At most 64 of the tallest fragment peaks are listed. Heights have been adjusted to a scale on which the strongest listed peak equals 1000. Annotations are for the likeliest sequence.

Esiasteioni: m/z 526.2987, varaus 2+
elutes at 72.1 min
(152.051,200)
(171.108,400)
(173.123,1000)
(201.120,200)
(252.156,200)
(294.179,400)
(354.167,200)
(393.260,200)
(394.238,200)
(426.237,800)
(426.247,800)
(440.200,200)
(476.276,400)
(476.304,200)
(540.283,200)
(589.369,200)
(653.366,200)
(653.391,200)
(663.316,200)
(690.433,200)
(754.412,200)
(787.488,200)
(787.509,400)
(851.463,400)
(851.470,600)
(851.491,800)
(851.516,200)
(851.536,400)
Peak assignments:
| m/z | ion |
|---|---|
| 294.179 | y2 |
| 540.283 | y4 |
| 653.366 | y5 |
| 754.412 | y6 |
| 851.470 | y7 |
| 426.237 | y7^2 |
| 201.120 | b2 |
| 589.369 | y5-CH4SO |
| 394.238 | y7-CH4SO^2 |
Peptide matches:
1. SIPTIM[Oxidation]VFK, probability 99%
Formula: C49H82N10O13S
Calculated monoisotopic mass: 1050.5784 Da
Matched intensity: 31%
Bonds covered: 5 of 8
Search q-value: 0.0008
Protein: Thioredoxin M-type, chloroplastic (TRXM, P23400)
Position in protein: 106-114

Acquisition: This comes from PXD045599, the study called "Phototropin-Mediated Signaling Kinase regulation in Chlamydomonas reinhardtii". Taxonomy: Chlamydomonas reinhardtii. Digestion enzyme: trypsin. The data come from TripleTOF 5600.